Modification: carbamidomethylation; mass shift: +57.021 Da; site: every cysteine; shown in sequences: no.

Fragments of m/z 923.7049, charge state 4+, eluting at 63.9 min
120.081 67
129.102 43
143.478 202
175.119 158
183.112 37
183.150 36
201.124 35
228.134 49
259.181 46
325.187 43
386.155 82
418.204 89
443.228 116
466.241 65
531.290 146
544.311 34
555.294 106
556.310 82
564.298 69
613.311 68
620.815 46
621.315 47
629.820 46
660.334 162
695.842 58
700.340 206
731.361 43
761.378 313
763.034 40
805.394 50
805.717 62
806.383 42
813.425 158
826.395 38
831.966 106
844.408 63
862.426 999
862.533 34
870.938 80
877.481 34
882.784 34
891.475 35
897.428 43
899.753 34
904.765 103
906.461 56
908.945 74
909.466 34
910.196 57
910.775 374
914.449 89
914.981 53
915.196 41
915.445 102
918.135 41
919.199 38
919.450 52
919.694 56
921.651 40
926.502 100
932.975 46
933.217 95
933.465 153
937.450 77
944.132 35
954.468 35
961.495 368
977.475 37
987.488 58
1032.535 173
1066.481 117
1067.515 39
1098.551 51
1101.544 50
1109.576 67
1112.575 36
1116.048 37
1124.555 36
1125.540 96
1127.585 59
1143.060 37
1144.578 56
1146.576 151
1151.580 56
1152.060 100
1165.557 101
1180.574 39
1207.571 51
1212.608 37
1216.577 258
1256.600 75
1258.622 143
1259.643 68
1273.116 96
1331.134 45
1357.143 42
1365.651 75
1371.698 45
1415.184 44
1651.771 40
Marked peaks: y1 +R (175.119) | y3 +QD (418.204) | y4 +L (531.290) | y5 +E (660.334) | y6 +T (761.378) | y7 +T (862.426) | y8 +V (961.495) | y9 +A (1032.535) | y10 +N (1146.576) | y19++ (1116.048) | y20++ +A (1151.580) | b11 (1259.643) | b12++ +M (695.842) | b13++ +A (731.361) | b17++ (987.488) | b25+++ (944.132) | y7-H2O (844.408) | y20-NH3++ (1143.060) | b11-H2O++ (621.315) | b24-H2O++ (1357.143) | precursor-H2O++++ (919.199) | precursor-NH3++++ (919.450) | precursor-NH3++++ isotope (919.694)
Peptide: VDELK[+43.0058]GTLQTMMAENIRDNTELNAVTTELQDR 20% / [+43.0058]-VDELKGTLQTMMAENIRDNTELNAVTTELQDR 10%
Precursor neutral mass: 3690.790 Da

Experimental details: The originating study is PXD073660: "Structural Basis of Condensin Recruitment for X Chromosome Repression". Taxonomy: Caenorhabditis elegans. Sample details: treatment: BS3 cross-linking; dose: 0.5 mM BS3; extract: in-gel trypsin digest of cross-linked bands. The peptides result from digestion with trypsin. The spectra were recorded on Orbitrap Ascend.